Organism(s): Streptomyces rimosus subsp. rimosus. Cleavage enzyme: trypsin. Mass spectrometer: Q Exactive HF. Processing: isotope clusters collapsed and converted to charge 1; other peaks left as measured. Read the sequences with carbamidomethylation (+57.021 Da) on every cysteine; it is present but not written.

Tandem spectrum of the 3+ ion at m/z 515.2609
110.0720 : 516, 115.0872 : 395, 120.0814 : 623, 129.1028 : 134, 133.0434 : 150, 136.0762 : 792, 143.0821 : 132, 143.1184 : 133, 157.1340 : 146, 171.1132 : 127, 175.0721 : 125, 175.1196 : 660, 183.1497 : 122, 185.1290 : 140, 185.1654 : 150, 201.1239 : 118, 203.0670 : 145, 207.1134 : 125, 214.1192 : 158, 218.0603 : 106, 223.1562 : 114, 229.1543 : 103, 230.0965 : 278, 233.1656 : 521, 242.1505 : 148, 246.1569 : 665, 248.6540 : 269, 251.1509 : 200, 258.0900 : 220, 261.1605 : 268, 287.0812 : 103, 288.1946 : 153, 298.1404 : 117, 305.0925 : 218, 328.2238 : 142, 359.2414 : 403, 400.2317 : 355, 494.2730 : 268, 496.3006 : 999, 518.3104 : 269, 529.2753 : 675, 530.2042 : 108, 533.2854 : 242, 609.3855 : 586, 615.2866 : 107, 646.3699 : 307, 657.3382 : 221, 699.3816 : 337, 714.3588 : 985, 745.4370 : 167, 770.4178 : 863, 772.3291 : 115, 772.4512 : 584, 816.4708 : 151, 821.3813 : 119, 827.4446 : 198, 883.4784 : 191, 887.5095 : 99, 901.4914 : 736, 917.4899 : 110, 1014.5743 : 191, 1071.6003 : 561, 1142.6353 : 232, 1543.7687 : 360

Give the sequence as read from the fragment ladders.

Precursor m/z 515.2609 at 3+ works out to 1542.761 Da neutral mass.

y series, read from the C-terminus, beginning at water plus a proton (19.018):
y1 175.1196: +156.1018 = R
y2 246.1569: +71.0373 = A
y3 359.2414: +113.0845 = L/I
y4 496.3006: +137.0592 = H
y5 609.3855: +113.0849 = L/I
y6 772.4512: +163.0657 = Y
y7 901.4914: +129.0402 = E
y8 1014.5743: +113.0829 = L/I
y9 1071.6003: +57.0260 = G
y10 1142.6353: +71.0350 = A
Whole peptide (MH+) minus the last y ion: 401.13 = a gap of unknown composition

Reading from the N-terminal end, the b series starts at a proton (1.007):
b2 258.0900: +257.0827 = a gap, perhaps C(+57.02) + P, or E + Q
b? 530.2042: +272.1142 = a gap of unknown composition
b? 772.3291: +242.1249 = a gap, perhaps E + L/I, or K + N

Between the cleavages of b 258.0900 and y 1142.6353, by the precursor mass: 144.05 = a gap, perhaps G + S

These steps get as far as [gap 257.0827][gap 144.05]AGLEYLHLAR, leaving the gaps open. Any L could be I.

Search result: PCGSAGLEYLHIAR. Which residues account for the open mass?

257.0827: PC[Carbamidomethyl], 257.083 by calculation
144.05: GS, 144.053 by calculation
Whole peptide: calculated 1542.761 Da, measured 1542.761.

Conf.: 99%
Labelled peaks:
y4: 496.3006
immonium Y: 136.0762
y7: 901.4914
y2: 246.1569
y1: 175.1196
y5: 609.3855
y6: 772.4512
y9: 1071.6003
immonium H: 110.0720
y3: 359.2414
p: 1543.7687
a2: 230.0965
y4++: 248.6540
y10: 1142.6353
b2: 258.0900
int. CGS: 305.0925
int. LH: 251.1509
y8: 1014.5743
y7-H2O: 883.4784
immonium C(cam): 133.0434
int. AGL: 242.1505
int. IA-CO: 157.1340
int. IA: 185.1290
int. GL-CO: 143.1184
int. GL: 171.1132
b8: 772.3291
int. LH-CO: 223.1562
b6: 530.2042
int. CG: 218.0603
int. CGS-H2O: 287.0812